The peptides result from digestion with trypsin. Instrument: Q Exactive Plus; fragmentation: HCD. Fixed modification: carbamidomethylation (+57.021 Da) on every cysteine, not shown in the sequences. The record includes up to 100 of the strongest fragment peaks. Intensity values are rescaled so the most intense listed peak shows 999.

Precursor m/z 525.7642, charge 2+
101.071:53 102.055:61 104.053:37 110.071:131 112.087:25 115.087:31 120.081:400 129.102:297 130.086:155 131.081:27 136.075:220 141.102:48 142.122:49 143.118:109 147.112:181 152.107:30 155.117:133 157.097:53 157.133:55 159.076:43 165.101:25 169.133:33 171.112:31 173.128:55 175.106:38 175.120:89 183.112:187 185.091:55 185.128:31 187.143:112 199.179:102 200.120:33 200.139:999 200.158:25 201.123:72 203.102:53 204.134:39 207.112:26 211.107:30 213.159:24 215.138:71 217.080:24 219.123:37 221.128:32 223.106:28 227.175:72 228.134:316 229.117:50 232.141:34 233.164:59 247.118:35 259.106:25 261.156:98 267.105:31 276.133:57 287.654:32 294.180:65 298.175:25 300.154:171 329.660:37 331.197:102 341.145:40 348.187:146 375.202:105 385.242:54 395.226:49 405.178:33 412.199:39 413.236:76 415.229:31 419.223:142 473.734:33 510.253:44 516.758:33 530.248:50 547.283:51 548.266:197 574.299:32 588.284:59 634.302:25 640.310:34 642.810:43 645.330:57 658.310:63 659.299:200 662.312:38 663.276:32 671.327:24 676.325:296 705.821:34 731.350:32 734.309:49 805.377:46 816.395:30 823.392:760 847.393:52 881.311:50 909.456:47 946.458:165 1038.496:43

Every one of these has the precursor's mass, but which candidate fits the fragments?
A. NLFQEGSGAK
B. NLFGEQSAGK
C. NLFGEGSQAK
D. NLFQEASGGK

D, sequence NLFQEASGGK. The b and y ions that match come to 8 for A, 8 for B, 6 for C and 12 for D.

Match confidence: almost certain, 99%
Peak annotations:
101.071 → imm(Q)
102.055 → imm(E)
120.081 → imm(F)
129.102 → y1-H2O+
130.086 → y1-NH3+
131.081 → int. AS-CO
147.112 → y1+
159.076 → int. AS
200.139 → a2+
204.134 → y2+
211.107 → b2-NH3+
228.134 → b2+
261.156 → y3+
276.133 → int. FQ
329.660 → y7-H2O++
348.187 → y4+
375.202 → b3+
405.178 → int. FQE
412.199 → y8++
419.223 → y5+
516.758 → parent-H2O++
548.266 → y6+
658.310 → y7-H2O+
659.299 → y7-NH3+
676.325 → y7+
805.377 → y8-H2O+
823.392 → y8+
847.393 → b8+